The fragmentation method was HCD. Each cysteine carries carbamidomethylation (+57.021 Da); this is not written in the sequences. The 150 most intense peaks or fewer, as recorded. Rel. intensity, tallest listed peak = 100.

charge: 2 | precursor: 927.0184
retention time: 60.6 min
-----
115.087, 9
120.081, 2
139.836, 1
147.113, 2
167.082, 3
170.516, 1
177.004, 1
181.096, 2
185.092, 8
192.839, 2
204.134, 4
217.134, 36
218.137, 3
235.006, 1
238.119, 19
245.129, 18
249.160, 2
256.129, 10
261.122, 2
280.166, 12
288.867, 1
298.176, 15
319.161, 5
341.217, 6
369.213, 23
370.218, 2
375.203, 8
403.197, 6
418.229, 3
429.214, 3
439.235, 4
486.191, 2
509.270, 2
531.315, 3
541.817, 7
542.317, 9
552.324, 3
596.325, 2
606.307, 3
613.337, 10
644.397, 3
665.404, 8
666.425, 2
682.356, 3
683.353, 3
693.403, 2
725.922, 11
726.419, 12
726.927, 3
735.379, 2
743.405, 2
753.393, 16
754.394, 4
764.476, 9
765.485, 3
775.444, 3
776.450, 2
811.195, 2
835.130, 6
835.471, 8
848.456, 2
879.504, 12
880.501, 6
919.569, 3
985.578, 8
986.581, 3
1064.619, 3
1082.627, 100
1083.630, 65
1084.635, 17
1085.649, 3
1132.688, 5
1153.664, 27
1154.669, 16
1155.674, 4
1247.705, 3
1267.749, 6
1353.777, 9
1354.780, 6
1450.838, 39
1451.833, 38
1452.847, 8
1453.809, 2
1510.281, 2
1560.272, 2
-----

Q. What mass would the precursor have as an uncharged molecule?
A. First m/z − 1.00728, then × 2: 1852.022 Da.

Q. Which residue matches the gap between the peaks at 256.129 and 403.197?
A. Peak-to-peak difference 147.068; matches phenylalanine (F), residue mass 147.068.

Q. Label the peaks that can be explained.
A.
147.113 → y1
204.134 → y2
319.161 → y3
418.229 → y4
531.315 → y5
644.397 → y6
775.444 → y7
985.578 → y9
1082.627 → y10
541.817 → y10++
1153.664 → y11
1353.777 → y13
1450.838 → y14
725.922 → y14++
256.129 → b3
403.197 → b4
1064.619 → y10-H2O
238.119 → b3-H2O
682.356 → b7-H2O
753.393 → b8-H2O
375.203 → a4
167.082 → int(PS-H2O)
185.092 → int(PS)
217.134 → int(PF-CO)
245.129 → int(PF)
280.166 → int(PSL-H2O)
298.176 → int(PSL)
369.213 → int(PSLA)
429.214 → int(PFPS)
439.235 → int(PPIM)
552.324 → int(PPIML)
613.337 → int(PFPSLA)
665.404 → int(PPIMLL)
120.081 → Imm-F
218.137 → int(PF-CO) M+1
370.218 → int(PSLA) M+1
542.317 → y10++ M+1
683.353 → b7-H2O M+1
726.419 → y14++ M+1
726.927 → y14++ M+2
754.394 → b8-H2O M+1
776.450 → y7 M+1
986.581 → y9 M+1
1083.630 → y10 M+1
1084.635 → y10 M+2
1154.669 → y11 M+1
1155.674 → y11 M+2
1354.780 → y13 M+1
1451.833 → y14 M+1
1452.847 → y14 M+2

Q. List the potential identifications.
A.
* GTPFPSLAPPIMLLVDGK (99%)